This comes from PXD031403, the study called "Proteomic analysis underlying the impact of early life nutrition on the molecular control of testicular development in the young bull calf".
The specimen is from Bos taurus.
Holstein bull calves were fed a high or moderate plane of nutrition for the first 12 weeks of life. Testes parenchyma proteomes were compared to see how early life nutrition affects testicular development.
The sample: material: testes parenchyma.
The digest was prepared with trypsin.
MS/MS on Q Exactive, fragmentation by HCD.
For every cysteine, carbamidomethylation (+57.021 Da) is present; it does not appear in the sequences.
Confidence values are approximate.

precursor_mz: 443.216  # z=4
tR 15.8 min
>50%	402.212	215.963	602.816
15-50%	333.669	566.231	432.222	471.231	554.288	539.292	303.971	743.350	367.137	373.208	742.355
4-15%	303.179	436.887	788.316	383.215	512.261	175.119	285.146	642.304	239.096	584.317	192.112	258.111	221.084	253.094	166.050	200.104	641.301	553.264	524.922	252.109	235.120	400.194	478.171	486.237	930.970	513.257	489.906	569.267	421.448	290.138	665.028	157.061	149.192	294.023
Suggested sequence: AQNHDPGVREPHEGAR
ID confidence: almost certain, 99%
Elemental formula: C72H112N28O25
Calculated mass: 1768.8353 Da
Matched intensity: 52%
Cleavages seen: 9 of 15
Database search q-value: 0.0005
Protein's organism: Bos taurus
Observed mass: 1768.835 Da
Assignments: y1 175.119 | b2 200.104 | internal PH 235.120 | internal NH 252.109 | internal HD 253.094 | internal EGA 258.111 | y5++ 285.146 | y3 303.179 | y6++ 333.669 | internal NHD 367.137 | y11+++ 402.212 | y4 432.222 | y13+++ 486.237 | internal PGVRE 539.292 | y10++ 554.288 | b5 566.231 | y11++ 602.816
Likely co-fragmented peptide: RDQALTEEHAR, 3+, precursor 442.56. Ions: y3 383.215 | b3 400.194 | b4 471.231 | y4 512.261 | b5 584.317 | y5 641.301 | y6 742.355